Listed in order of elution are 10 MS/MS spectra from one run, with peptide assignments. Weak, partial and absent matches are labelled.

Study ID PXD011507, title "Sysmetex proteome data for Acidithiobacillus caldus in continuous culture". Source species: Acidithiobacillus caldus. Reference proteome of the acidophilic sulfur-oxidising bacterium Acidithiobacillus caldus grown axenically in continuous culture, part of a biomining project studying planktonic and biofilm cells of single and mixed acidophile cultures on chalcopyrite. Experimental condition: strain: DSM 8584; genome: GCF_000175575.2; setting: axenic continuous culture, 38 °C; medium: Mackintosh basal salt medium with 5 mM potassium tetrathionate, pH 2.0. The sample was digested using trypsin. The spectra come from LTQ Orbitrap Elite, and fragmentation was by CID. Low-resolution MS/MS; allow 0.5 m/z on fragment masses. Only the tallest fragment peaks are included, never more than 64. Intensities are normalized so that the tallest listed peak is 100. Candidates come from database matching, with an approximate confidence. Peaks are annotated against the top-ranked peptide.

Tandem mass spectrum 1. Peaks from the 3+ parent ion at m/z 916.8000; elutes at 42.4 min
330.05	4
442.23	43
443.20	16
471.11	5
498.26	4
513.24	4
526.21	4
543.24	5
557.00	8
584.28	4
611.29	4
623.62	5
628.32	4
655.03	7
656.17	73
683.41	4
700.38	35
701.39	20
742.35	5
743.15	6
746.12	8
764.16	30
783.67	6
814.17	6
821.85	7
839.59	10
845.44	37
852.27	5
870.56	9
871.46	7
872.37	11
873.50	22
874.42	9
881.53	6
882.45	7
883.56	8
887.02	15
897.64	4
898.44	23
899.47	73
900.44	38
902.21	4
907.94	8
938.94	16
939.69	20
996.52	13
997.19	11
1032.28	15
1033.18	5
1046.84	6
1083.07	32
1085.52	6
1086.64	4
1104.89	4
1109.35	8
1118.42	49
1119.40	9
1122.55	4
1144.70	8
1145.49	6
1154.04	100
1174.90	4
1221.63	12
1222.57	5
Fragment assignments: 442.23: y(4); 764.16: y(15)²⁺; 870.56: y(17)²⁺; 938.94: y(18)²⁺; 1032.28: y(20)²⁺; 1118.42: y(22)²⁺; 746.12: y(22)³⁺; 1174.90: y(23)²⁺; 845.44: y(25)³⁺; 883.56: y(26)³⁺; 513.24: b(5); 584.28: b(6); 1122.55: b(11); 1221.63: b(12); 611.29: b(12)²⁺; 1154.04: b(23)²⁺; 443.20: y(4) iso1; 1222.57: b(12) iso1
Top hit: VDANIATADHNVPTTDRAAGISDPVAR selected as M+1 (55%); else VDANIATADHN(+0.98)VPTTDRAAGISDPVAR (15%); else another sequence or form (30%)

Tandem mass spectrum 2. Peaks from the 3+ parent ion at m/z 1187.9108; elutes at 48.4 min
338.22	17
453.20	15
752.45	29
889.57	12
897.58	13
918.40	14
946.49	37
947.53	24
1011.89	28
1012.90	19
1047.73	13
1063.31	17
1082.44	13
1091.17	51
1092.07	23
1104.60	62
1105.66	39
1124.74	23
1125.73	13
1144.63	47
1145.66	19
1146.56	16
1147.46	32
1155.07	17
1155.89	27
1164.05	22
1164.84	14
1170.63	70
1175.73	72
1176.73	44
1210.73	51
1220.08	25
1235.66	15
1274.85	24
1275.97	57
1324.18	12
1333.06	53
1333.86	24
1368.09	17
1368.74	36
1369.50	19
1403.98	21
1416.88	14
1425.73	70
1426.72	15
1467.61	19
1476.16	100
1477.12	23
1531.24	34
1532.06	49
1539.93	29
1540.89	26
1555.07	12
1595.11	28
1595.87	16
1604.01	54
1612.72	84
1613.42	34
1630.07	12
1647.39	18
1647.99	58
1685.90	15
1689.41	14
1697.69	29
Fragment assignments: 338.22: y(2); 453.20: y(3); 752.45: y(5); 889.57: y(6); 946.49: y(7); 1047.73: y(8); 1104.60: y(9); 1175.73: y(10); 1274.85: y(11); 1403.98: y(12); 918.40: y(16)²⁺; 1011.89: y(18)²⁺; 1091.17: y(20)²⁺; 1155.07: y(21)²⁺; 1275.97: y(23)²⁺; 1333.06: y(24)²⁺; 1368.74: y(25)²⁺; 1425.73: y(26)²⁺; 1476.16: y(27)²⁺; 1647.99: y(30)²⁺; 1697.69: y(31)²⁺; 897.58: b(9); 1539.93: b(15); 1144.63: b(22)²⁺; 1612.72: b(31)²⁺; 1324.18: y(24)-H2O²⁺; 1416.88: y(26)-H2O²⁺; 1235.66: b(12)-H2O; 1604.01: b(31)-H2O²⁺ or y(29)²⁺; 947.53: y(7) iso1; 1105.66: y(9) iso1; 1176.73: y(10) iso1; 1540.89: b(15) iso1
Top hit: APVSQQTNAN(+0.98)LQQGTSTTTTQEVAGTGHWIDYR (45%); else APVSQQTNANLQQGTSTTTTQ(+0.98)EVAGTGHWIDYR (25%); else APVSQQTNANLQ(+0.98)QGTSTTTTQEVAGTGHWIDYR (15%); else another sequence or form (15%)

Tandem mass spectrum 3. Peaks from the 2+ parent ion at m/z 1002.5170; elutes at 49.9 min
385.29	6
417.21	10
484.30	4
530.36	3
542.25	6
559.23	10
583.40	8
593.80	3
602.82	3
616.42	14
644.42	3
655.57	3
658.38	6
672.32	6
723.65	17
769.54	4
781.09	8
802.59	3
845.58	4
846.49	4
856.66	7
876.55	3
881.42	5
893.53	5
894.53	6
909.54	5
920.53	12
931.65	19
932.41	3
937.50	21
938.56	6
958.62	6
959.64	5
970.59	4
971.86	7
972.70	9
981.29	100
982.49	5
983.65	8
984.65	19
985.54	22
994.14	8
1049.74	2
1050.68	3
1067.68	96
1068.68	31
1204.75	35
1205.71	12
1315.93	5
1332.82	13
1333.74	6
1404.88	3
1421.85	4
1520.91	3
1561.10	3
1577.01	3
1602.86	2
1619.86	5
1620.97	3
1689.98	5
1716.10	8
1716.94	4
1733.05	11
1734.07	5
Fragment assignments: 385.29: y(3); 484.30: y(4); 583.40: y(5); 769.54: y(7); 856.66: y(8); 970.59: y(9); 1067.68: y(10); 1204.75: y(11); 602.82: y(11)²⁺; 1332.82: y(12); 723.65: y(13)²⁺; 1561.10: y(14); 781.09: y(14)²⁺; 1689.98: y(15); 845.58: y(15)²⁺; 931.65: y(17)²⁺; 559.23: b(5); 672.32: b(6); 937.50: b(8); 1421.85: b(13); 1520.91: b(14); 1619.86: b(15); 1733.05: b(16); 1049.74: y(10)-H2O; 1050.68: y(10)-NH3; 920.53: b(8)-NH3; 1404.88: b(13)-NH3; 1602.86: b(15)-NH3; 1716.10: b(16)-NH3; 644.42: a(6); 909.54: a(8); 938.56: b(8) iso1; 1068.68: y(10) iso1; 1205.71: y(11) iso1; 1333.74: y(12) iso1; 1620.97: b(15) iso1; 1716.94: b(16)-NH3 iso1; 1734.07: b(16) iso1
Top hit: (+43.01)-VTAEDIQHPNSGEVVIPR (85%); else another sequence or form (15%)
Monoisotopic mass: 2003.0072 Da
Mass error: +6.1 ppm
Intensity explained: 60%
Cleavages seen: 14 of 17

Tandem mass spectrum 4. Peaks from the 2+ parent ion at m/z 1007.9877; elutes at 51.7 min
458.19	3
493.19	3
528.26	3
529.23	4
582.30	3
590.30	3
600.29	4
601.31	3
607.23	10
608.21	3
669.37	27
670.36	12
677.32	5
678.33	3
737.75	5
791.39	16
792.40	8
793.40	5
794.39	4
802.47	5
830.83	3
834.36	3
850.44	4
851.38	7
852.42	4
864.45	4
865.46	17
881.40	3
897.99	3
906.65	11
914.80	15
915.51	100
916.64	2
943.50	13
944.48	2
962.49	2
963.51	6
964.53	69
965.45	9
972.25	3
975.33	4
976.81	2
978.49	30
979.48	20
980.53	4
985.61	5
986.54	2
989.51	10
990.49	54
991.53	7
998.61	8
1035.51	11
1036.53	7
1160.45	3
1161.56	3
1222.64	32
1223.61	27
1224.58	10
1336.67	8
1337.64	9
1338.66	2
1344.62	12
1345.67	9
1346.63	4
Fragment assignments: 582.30: y(4); 669.37: y(5); 881.40: y(7); 978.49: y(8); 1222.64: y(10); 1336.67: y(11); 914.80: y(15)²⁺; 677.32: b(6); 791.39: b(7); 1035.51: b(9); 1344.62: b(12); 864.45: y(7)-NH3; 670.36: y(5) iso1; 678.33: b(6) iso1; 792.40: b(7) iso1; 979.48: y(8) iso1; 1036.53: b(9) iso1; 1223.61: y(10) iso1; 1345.67: b(12) iso1
Top hit: AIPEEHNPFPPDSPFYR selected as M+2 (90%); else AIPEEHN(+0.98)PFPPDSPFYR selected as M+1 (10%)
Monoisotopic mass: 2011.9428 Da
Intensity explained: 36%
Cleavages seen: 7 of 16

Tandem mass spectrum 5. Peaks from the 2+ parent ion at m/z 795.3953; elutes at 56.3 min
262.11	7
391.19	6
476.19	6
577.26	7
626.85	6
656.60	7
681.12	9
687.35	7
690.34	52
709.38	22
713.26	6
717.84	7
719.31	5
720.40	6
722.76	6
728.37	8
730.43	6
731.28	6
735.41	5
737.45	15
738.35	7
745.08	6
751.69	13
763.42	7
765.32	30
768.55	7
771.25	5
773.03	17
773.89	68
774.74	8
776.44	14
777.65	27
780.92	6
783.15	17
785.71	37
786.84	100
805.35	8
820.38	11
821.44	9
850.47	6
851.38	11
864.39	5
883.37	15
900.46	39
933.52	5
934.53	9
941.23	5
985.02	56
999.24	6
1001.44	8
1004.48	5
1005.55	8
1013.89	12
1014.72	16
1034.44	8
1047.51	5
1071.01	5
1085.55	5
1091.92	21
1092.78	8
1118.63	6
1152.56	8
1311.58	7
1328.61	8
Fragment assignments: 262.11: y(2); 391.19: y(3); 690.34: y(6); 805.35: y(7); 934.53: y(8); 1047.51: y(9); 709.38: y(12)²⁺; 656.60: b(5); 900.46: b(7); 1328.61: b(11); 768.55: b(6)-NH3; 883.37: b(7)-NH3; 1311.58: b(11)-NH3; 786.84: prec-H2O²⁺
Top hit: (+43.01)-ELTRLEDVAEESR (70%); else another sequence or form (30%)

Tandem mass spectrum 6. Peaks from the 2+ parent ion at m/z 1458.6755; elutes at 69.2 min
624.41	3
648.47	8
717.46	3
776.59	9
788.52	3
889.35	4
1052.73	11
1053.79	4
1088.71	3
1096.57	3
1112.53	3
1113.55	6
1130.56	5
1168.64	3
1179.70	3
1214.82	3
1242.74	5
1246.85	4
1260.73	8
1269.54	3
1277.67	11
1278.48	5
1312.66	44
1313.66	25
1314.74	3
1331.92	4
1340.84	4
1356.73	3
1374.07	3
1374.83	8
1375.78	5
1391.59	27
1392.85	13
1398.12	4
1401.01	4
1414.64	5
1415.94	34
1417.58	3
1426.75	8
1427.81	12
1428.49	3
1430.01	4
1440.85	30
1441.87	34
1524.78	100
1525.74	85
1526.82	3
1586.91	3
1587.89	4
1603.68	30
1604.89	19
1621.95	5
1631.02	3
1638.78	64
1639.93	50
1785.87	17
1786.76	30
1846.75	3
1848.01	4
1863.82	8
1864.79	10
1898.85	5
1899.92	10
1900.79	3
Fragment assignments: 648.47: y(6); 776.59: y(7); 889.35: y(8); 1052.73: y(9); 1312.66: y(11); 1427.81: y(12); 1524.78: y(13); 1638.78: y(14); 1785.87: y(15); 1898.85: y(16); 717.46: b(6); 788.52: b(7); 1130.56: b(10); 1277.67: b(11); 1391.59: b(12); 1603.68: b(14); 1863.82: b(16); 1112.53: b(10)-H2O; 1113.55: b(10)-NH3; 1260.73: b(11)-NH3; 1846.75: b(16)-NH3; 1053.79: y(9) iso1; 1278.48: b(11) iso1; 1313.66: y(11) iso1; 1525.74: y(13) iso1; 1639.93: y(14) iso1; 1864.79: b(16) iso1
Top hit: NVM(+15.99)EQVADNLFNPDPYYIQGGDMIR selected as M+1 (85%); else NVM(+15.99)EQVADNLFN(+0.98)PDPYYIQGGDMIR (10%)
Monoisotopic mass: 2914.3266 Da
Intensity explained: 66%
Cleavages seen: 12 of 24

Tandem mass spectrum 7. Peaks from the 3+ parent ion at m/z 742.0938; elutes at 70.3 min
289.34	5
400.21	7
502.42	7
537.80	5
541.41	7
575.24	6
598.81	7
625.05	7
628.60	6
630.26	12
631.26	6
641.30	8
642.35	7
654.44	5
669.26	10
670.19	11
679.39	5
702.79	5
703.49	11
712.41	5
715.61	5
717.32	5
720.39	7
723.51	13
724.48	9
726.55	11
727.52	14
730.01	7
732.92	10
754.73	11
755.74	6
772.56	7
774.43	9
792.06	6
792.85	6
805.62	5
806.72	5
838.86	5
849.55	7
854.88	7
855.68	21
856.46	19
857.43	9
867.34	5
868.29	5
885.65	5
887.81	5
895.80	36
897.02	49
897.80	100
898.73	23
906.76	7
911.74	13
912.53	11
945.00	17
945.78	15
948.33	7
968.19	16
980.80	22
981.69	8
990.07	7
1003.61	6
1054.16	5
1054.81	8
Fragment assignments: 289.34: y(2); 772.56: y(6); 885.65: y(7); 990.07: y(18)²⁺; 670.19: b(13)²⁺; 726.55: b(14)²⁺; 911.74: b(17)²⁺; 968.19: b(18)²⁺
Top hit: MIVIVKPEASAAQLEQLLNR selected as M+1 (30%); else another sequence or form (70%)

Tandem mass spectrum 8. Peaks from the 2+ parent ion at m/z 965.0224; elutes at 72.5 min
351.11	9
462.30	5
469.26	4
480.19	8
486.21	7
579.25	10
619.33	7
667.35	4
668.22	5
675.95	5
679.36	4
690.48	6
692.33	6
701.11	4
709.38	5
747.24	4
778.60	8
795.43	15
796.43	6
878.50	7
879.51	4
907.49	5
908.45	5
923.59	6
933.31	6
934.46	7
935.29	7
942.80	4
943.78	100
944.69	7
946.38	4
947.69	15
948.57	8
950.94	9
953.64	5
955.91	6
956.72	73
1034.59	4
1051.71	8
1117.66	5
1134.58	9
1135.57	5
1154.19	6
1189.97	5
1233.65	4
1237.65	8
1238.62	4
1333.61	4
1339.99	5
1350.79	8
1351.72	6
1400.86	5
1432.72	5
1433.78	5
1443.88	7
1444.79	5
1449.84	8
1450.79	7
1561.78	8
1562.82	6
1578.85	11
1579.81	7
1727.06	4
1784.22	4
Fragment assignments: 351.11: y(3); 480.19: y(4); 579.25: y(5); 692.33: y(6); 878.50: y(7); 1134.58: y(9); 1233.65: y(10); 1443.88: y(12); 486.21: b(4); 795.43: b(7); 923.59: b(8); 1051.71: b(9); 1237.65: b(10); 1350.79: b(11); 1449.84: b(12); 1578.85: b(13); 1117.66: y(9)-NH3; 469.26: b(4)-NH3; 679.36: b(6)-NH3; 778.60: b(7)-NH3; 1034.59: b(9)-NH3; 1333.61: b(11)-NH3; 1432.72: b(12)-NH3; 1561.78: b(13)-NH3; 796.43: b(7) iso1; 879.51: y(7) iso1; 1135.57: y(9) iso1; 1238.62: b(10) iso1; 1351.72: b(11) iso1; 1433.78: b(12)-NH3 iso1; 1444.79: y(12) iso1; 1450.79: b(12) iso1; 1562.82: b(13)-NH3 iso1; 1579.81: b(13) iso1
Top hit: (+43.01)-RTGQPLVQQWIVEFGK (65%); else another sequence or form (35%)

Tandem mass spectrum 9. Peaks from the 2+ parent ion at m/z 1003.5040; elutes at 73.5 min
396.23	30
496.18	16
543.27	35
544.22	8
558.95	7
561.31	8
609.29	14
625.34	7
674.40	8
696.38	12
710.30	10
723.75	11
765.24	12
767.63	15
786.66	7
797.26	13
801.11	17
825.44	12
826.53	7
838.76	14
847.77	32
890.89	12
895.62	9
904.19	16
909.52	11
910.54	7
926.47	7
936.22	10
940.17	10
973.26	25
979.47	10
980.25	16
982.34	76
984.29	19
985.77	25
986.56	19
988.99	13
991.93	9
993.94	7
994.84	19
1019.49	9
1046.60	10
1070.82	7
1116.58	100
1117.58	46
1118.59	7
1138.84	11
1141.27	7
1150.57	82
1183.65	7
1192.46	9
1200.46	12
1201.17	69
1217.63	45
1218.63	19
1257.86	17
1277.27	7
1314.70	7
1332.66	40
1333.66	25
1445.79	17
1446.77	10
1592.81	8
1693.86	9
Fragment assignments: 625.34: y(5); 696.38: y(6); 825.44: y(7); 1019.49: y(9); 1116.58: y(10); 558.95: y(10)²⁺; 1217.63: y(11); 609.29: y(11)²⁺; 1332.66: y(12); 1445.79: y(13); 723.75: y(13)²⁺; 1592.81: y(14); 797.26: y(14)²⁺; 1693.86: y(15); 847.77: y(15)²⁺; 904.19: y(16)²⁺; 561.31: b(5); 674.40: b(6); 1314.70: y(12)-H2O; 396.23: b(4)-H2O; 543.27: b(5)-H2O; 994.84: prec-H2O²⁺; 544.22: b(5)-H2O iso1; 826.53: y(7) iso1; 1117.58: y(10) iso1; 1218.63: y(11) iso1; 1333.66: y(12) iso1; 1446.77: y(13) iso1
Top hit: (+43.01)-GVITFLDTPGHEAFTAMR (85%); else another sequence or form (15%)
Monoisotopic mass: 2004.9727 Da
Mass error: +10.3 ppm
Intensity explained: 48%
Cleavages seen: 11 of 17

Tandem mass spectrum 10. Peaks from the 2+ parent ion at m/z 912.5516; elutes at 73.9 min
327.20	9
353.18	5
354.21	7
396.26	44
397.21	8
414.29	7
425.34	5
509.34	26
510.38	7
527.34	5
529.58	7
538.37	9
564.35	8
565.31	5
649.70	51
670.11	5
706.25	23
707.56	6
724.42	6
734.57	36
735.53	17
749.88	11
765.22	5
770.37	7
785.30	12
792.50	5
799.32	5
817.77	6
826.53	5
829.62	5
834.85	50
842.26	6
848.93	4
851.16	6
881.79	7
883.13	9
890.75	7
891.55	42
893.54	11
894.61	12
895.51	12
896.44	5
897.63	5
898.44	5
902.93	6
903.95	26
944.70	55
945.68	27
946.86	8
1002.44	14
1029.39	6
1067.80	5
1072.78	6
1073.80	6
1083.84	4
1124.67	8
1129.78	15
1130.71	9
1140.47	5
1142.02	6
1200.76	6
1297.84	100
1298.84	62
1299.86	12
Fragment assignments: 425.34: y(3); 538.37: y(4); 734.57: y(6); 944.70: y(8); 1129.78: y(10); 1200.76: y(11); 1297.84: y(12); 649.70: y(12)²⁺; 706.25: y(13)²⁺; 749.88: y(14)²⁺; 785.30: y(15)²⁺; 834.85: y(16)²⁺; 327.20: b(3); 414.29: b(4); 527.34: b(5); 829.62: y(7)-H2O; 396.26: b(4)-H2O; 509.34: b(5)-H2O; 903.95: prec-H2O²⁺; 397.21: b(4)-H2O iso1; 735.53: y(6) iso1; 945.68: y(8) iso1; 1130.71: y(10) iso1; 1298.84: y(12) iso1
Top hit: (+43.01)-IVASLPAGQPIPVLLHR (85%); else another sequence or form (15%)
Monoisotopic mass: 1823.0781 Da
Mass error: +5.8 ppm
Intensity explained: 67%
Cleavages seen: 11 of 16